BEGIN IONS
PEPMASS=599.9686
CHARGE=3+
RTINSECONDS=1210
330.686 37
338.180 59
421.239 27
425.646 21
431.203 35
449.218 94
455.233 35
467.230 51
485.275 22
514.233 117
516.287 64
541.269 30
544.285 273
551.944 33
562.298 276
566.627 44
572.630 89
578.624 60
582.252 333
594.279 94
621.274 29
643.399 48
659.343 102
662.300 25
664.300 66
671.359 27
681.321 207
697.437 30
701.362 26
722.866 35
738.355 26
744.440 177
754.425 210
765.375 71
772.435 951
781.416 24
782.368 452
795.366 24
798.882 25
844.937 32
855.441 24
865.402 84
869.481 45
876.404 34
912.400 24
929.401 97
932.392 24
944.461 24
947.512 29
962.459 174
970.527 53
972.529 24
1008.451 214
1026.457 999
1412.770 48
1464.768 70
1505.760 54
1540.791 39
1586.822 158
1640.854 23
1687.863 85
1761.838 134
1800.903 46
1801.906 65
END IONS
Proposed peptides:
  EYRIPLPM[+15.9949]TVDEYR [0.99]
Chemical formula: C80H124N20O25S | Error: +4.0 ppm | Taxon: Mus musculus | Observed mass: 1796.884 Da
Peak annotations: y2 = 338.180, y3 = 467.230, y4 = 582.252, y5 = 681.321, y6 = 782.368, y7 = 929.401, y8 = 1026.457, y12 = 1505.760, b3 = 449.218, b4 = 562.298, b5 = 659.343, b6 = 772.435, b7 = 869.481, y5-NH3 = 664.300, y7-CH4SO = 865.402, y8-CH4SO = 962.459, y8-H2O = 1008.451, b3-H2O = 431.203, b4-H2O = 544.285, b6-H2O = 754.425, a6 = 744.440, PLPM[+15.9949] internal = 455.233

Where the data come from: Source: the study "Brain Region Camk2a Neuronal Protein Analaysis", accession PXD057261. Sample: Mus musculus. Sample details: extract: BONCAT-labelled protein enrichment (DBCO beads). The peptides come from proteins digested with trypsin. Instrument = timsTOF Pro.